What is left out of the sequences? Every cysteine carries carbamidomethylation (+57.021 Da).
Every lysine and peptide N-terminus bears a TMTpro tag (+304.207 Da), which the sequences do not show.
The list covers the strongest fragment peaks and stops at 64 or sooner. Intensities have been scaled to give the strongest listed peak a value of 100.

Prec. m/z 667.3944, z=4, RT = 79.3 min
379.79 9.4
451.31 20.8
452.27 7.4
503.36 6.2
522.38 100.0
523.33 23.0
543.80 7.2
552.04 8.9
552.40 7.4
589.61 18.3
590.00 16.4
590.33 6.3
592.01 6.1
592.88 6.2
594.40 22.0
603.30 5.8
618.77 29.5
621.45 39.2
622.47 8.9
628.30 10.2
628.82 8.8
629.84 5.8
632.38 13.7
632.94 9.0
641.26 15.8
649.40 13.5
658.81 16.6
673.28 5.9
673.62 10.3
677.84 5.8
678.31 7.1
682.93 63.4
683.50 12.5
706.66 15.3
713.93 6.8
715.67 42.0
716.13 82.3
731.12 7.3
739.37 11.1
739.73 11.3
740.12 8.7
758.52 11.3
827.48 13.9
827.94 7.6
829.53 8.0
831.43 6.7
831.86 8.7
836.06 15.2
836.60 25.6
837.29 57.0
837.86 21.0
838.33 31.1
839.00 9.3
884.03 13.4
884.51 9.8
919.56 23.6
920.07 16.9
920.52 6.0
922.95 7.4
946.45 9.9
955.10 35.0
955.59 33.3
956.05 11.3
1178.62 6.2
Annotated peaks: y1 = 451.31, y2 = 522.38, y3 = 621.45, y4 = 758.52, y4^2 = 379.79, y5 = 829.53, y11^2 = 706.66, y15^3 = 731.12, b5^2 = 592.88, b6^2 = 628.30, b7^2 = 677.84, b10^2 = 827.48, b11^2 = 884.03, b12^2 = 919.56, b13^2 = 955.10, b14^3 = 682.93, b15^3 = 716.13, b16^3 = 739.73, y1 iso1 = 452.27, y2 iso1 = 523.33, y3 iso1 = 622.47
First choice: GDKFQAVANNLAAHVAK
Confidence: secure
Modified residues: only the fixed ones; Theoretical neutral mass: 2665.5486 Da; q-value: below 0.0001; Organism: Streptomyces formicae; Neutral mass: 2665.548 Da; Stretches of unproven order: G1-D2, K3-Q5, A8-N10

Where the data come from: Biological source: Streptomyces formicae. Experimental condition: material: whole-cell biomass; medium: SFM agar; time: 5 days growth. Digest: trypsin. Instrument = Orbitrap Eclipse; fragmentation = CID. MS2 resolution: low (0.5 m/z tolerance).